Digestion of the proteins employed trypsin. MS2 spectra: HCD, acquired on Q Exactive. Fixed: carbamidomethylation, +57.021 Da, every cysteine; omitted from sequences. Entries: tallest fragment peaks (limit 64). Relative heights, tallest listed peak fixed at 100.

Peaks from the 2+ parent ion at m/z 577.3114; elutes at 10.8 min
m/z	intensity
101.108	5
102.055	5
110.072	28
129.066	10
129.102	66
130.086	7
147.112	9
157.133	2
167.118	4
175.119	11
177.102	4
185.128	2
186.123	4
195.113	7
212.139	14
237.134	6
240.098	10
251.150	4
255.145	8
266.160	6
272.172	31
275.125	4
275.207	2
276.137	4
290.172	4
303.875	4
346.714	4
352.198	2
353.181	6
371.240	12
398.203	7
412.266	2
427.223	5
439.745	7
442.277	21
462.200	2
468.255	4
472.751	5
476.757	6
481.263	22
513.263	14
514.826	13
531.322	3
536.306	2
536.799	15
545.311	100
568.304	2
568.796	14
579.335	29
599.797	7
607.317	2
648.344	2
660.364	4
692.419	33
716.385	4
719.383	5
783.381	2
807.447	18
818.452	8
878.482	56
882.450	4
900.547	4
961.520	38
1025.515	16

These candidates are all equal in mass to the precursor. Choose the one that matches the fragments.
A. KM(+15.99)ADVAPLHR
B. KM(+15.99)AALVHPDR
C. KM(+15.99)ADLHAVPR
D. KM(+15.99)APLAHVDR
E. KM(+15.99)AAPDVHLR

Candidate C, KM(+15.99)ADLHAVPR.

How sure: 0.99
Peak labels:
101.11 → a1
110.07 → Imm-H
175.12 → y1
212.14 → b2-CH4SO
251.15 → int(LH)
255.15 → y2-NH3
272.17 → y2
276.14 → b2
290.17 → y5^2+
346.71 → y6^2+
371.24 → y3
398.20 → b4-CH4SO
439.75 → y8^2+
442.28 → y4
462.20 → b4
481.26 → y9-CH4SO^2+
513.26 → y9^2+
545.31 → p-CH4SO^2+
568.30 → p-H2O^2+
568.80 → p-NH3^2+
579.34 → y5
648.34 → b6-CH4SO
692.42 → y6
719.38 → b7-CH4SO
783.38 → b7
807.45 → y7
818.45 → b8-CH4SO
878.48 → y8
882.45 → b8
961.52 → y9-CH4SO
1025.52 → y9